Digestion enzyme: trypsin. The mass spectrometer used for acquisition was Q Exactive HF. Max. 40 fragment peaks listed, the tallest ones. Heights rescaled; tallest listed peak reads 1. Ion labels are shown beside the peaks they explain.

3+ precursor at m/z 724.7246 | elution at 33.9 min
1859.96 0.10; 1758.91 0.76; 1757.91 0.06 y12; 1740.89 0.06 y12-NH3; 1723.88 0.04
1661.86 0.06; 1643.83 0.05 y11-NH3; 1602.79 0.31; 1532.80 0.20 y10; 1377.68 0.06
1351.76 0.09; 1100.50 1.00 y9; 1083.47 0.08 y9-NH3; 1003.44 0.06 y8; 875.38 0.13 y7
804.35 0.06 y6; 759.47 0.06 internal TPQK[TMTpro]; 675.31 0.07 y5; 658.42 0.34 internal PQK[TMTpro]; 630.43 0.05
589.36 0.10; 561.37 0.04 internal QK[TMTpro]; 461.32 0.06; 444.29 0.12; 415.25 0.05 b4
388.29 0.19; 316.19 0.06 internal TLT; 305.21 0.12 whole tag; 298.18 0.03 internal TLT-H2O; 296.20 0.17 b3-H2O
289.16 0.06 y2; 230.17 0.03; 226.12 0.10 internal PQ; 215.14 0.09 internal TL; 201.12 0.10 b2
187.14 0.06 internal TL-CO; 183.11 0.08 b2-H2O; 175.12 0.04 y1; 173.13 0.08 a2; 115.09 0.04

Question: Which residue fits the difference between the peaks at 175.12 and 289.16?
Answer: The difference is 114.04, which corresponds to asparagine (N), residue mass 114.04.

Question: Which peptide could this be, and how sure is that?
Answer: VTLTPQK[TMTpro]PQAEQEENR (confidence 0.99)